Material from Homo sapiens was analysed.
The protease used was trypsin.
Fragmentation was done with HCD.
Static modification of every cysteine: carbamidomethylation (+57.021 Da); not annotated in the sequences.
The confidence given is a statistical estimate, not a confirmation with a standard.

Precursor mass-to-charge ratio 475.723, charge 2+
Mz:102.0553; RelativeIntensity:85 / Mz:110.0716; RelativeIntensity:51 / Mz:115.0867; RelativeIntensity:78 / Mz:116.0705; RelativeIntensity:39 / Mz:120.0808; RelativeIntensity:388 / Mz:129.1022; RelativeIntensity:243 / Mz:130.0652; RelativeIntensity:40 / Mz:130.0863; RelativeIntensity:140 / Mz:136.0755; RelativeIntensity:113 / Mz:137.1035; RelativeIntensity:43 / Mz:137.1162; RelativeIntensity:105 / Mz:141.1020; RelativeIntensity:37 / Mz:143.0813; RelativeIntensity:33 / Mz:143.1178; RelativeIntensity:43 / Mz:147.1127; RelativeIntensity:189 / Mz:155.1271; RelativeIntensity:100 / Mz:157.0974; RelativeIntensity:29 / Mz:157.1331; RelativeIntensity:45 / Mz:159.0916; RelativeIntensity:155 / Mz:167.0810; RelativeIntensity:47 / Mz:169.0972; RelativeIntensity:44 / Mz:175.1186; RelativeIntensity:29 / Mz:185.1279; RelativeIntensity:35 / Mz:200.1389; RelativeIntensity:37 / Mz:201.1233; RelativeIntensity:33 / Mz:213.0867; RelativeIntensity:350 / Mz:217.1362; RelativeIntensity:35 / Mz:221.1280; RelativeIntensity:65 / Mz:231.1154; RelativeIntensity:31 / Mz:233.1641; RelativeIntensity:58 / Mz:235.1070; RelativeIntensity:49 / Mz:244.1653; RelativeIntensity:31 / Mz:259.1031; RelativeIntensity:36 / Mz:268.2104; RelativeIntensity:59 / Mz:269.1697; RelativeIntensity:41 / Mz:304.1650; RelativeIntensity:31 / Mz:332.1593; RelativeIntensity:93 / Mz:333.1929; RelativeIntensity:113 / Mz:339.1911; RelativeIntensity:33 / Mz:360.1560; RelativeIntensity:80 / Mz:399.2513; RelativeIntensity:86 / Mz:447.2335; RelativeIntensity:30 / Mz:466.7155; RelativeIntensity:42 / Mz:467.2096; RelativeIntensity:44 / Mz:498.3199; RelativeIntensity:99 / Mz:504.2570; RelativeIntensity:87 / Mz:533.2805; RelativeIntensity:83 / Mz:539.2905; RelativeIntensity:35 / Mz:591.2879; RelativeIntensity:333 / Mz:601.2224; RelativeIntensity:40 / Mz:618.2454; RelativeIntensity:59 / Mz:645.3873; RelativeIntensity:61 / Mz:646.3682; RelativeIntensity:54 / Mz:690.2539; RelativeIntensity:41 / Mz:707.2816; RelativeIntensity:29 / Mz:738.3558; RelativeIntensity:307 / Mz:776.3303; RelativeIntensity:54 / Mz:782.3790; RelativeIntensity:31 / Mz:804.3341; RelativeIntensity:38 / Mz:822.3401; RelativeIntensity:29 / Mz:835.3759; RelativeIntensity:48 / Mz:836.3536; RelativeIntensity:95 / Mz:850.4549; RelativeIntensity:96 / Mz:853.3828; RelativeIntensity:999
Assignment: PN[+0.9840]FSGNWK - confident, 99%
Calculated mass: 949.4294 Da; Share of listed intensity explained: 66%; Cleavages seen: 7 of 7; Protein match: Cellular retinoic acid-binding protein 2 (CRABP2, P29373); Protein positions: 2-9; Measured neutral mass: 949.431 Da; Residues the ladder does not order: none
What each peak is: 853.3828 [y7] | 120.0808 [F immonium] | 213.0867 [b2] | 591.2879 [y5] | 738.3558 [y6] | 129.1022 [y1-H2O] | 147.1127 [y1] | 159.0916 [W immonium] | 130.0863 [y1-NH3] | 333.1929 [y2] | 836.3536 [y7-NH3] | 332.1593 [a3] | 504.2570 [y4] | 360.1560 [b3] | 618.2454 [b6] | 776.3303 [a7] | 235.1070 [FS internal] | 835.3759 [y7-H2O] | 467.2096 [precursor-NH3²⁺] | 466.7155 [precursor-H2O²⁺] | 601.2224 [b6-NH3] | 804.3341 [b7] | 259.1031 [SGN internal] | 447.2335 [y3]